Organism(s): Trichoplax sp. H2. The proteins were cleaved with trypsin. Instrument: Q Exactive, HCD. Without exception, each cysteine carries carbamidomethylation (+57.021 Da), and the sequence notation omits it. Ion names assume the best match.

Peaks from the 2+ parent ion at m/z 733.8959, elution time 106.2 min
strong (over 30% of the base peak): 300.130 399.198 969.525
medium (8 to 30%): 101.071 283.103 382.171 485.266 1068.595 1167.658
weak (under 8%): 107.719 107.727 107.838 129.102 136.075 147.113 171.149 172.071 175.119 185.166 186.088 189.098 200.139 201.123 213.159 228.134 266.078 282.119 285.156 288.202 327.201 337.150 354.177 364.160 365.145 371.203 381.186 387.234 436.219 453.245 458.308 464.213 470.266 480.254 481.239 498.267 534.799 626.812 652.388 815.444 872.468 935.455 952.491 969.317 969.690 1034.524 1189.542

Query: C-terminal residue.
The residue is arginine (R).

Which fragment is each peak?
175.12 (y_1 +R); 288.20 (y_2 +L); 458.31 (y_4 +AV); 652.39 (y_6 +GH); 815.44 (y_7 +Y); 872.47 (y_8 +G); 969.53 (y_9 +P); 485.27 (y_9^2+); 1068.60 (y_10 +V); 534.80 (y_10^2+); 1167.66 (y_11 +V); 172.07 (b_2 +NG); 300.13 (b_3 +Q); 399.20 (b_4 +V); 498.27 (b_5 +V); 952.49 (y_9-17); 282.12 (b_3-18); 283.10 (b_3-17); 381.19 (b_4-18); 382.17 (b_4-17); 480.25 (b_5-18); 481.24 (b_5-17); 371.20 (a_4); 185.17 (internal VL-28); 186.09 (internal GQ); 200.14 (internal QV-28); 213.16 (internal VL); 228.13 (internal QV); 285.16 (internal GQV); 327.20 (internal QVV); 101.07 (imm Q); 136.08 (imm Y)

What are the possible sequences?
1. NGQVVPGYGHAVLR (almost certain, 99%)

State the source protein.
Citrate synthase (TRIADDRAFT_54073, B3RR13, Trichoplax adhaerens), residues 355 to 368.